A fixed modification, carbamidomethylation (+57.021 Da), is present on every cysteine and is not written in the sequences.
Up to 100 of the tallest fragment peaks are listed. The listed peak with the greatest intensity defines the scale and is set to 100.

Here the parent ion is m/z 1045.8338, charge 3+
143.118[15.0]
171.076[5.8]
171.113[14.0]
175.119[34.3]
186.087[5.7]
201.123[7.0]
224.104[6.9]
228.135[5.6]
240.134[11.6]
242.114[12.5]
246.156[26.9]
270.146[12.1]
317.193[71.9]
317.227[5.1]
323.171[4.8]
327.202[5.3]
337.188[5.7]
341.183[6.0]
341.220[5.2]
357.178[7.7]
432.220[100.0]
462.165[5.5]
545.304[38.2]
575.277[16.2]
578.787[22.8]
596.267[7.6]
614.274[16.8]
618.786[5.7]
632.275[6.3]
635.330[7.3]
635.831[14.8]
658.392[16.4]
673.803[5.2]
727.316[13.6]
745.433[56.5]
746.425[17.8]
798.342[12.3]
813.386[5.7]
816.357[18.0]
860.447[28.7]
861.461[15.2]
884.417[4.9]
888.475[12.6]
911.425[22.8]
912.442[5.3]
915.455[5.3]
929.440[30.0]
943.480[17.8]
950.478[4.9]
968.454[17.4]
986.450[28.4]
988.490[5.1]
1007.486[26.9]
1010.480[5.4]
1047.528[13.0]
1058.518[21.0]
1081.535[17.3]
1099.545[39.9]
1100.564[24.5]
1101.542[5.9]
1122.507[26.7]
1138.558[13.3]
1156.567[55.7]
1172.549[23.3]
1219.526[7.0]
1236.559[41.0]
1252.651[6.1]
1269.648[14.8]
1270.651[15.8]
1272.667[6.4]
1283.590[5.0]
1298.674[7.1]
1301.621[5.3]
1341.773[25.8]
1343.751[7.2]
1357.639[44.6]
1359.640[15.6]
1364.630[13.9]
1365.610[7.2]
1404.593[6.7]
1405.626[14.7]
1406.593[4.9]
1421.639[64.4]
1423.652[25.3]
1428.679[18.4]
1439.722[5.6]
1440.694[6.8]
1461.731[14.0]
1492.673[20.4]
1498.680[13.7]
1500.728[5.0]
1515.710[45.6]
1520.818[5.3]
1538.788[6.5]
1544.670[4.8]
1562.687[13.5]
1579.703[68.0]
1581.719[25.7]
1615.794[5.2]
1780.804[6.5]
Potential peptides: {"GPSLSGDMALGIGISTVSAGQNDM(ox)DSLIDAAR": 0.99}
Theoretical neutral mass: 3134.4860 Da; Mass error: -2.0 ppm; Explained intensity: 66%; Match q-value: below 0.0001; Protein match: Outer membrane protein beta-barrel domain-containing protein (Bd3180, Q6MIH7); Residues: 34-65
Peak identities:
175.119: y1
246.156: y2
317.193: y3
432.220: y4
545.304: y5
658.392: y6
860.447: y8
1007.486: y9
1122.507: y10
1236.559: y11
618.786: y11^2
1421.639: y13
1492.673: y14
1579.703: y15
242.114: b3
614.274: b7
816.357: b9
929.440: b10
1099.545: b12
1156.567: b13
1269.648: b14
943.480: y9-CH4SO
1058.518: y10-CH4SO
1172.549: y11-CH4SO
1219.526: y11-NH3
673.803: y12-H2O^2
1357.639: y13-CH4SO
1428.679: y14-CH4SO
1515.710: y15-CH4SO
1562.687: y15-NH3
224.104: b3-H2O
337.188: b4-H2O
596.267: b7-H2O
727.316: b8-H2O
798.342: b9-H2O
911.425: b10-H2O
968.454: b11-H2O
1081.535: b12-H2O
1138.558: b13-H2O
1439.722: b16-H2O
1538.788: b17-H2O
143.118: internal LG-CO
171.113: internal LG
186.087: internal GQ
201.123: internal SL
228.135: internal GIG
341.220: internal LGIG
1270.651: b14 iso1

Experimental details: Experimental condition: organism: Bdellovibrio bacteriovorus; material: cells; extract: whole cell extract; method: Q Exactive, HCD, 120 min gradient. Protease: trypsin. Acquired with HCD fragmentation.